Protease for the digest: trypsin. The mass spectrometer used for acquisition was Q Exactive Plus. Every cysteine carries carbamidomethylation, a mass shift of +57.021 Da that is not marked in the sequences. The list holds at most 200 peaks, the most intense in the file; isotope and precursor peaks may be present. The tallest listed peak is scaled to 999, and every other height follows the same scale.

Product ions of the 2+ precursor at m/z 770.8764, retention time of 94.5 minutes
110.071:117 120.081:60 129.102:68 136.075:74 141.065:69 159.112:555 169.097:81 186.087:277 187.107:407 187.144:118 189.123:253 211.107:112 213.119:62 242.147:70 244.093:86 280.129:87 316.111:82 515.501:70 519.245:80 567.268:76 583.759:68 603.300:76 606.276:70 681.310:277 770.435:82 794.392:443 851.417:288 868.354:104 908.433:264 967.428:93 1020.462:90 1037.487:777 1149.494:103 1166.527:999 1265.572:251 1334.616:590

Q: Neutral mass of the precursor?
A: 1539.738 Da, which is the difference m/z − 1.00728 multiplied by 2.

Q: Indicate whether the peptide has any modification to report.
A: Modifications to report: none.

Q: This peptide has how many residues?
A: Residue count: 15.

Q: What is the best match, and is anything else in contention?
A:
1. ANLMHNLGGEEVSVA (0.99)

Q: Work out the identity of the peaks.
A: [(110.071, "imm. H"), (159.112, "internal VS-CO"), (169.097, "internal VS-H2O"), (186.087, "b2+"), (187.107, "internal VS"), (189.123, "y2+"), (244.093, "internal GGE"), (316.111, "internal GEE"), (519.245, "b10++"), (567.268, "b5+"), (583.759, "b11++"), (681.310, "b6+"), (794.392, "b7+"), (851.417, "b8+"), (908.433, "b9+"), (1020.462, "b10-NH3+"), (1037.487, "b10+"), (1149.494, "b11-NH3+"), (1166.527, "b11+"), (1265.572, "b12+"), (1334.616, "b13-H2O+")]

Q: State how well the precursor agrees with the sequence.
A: A theoretical m/z of 770.8748 puts the error at +2.0 ppm.

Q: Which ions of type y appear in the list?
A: y2.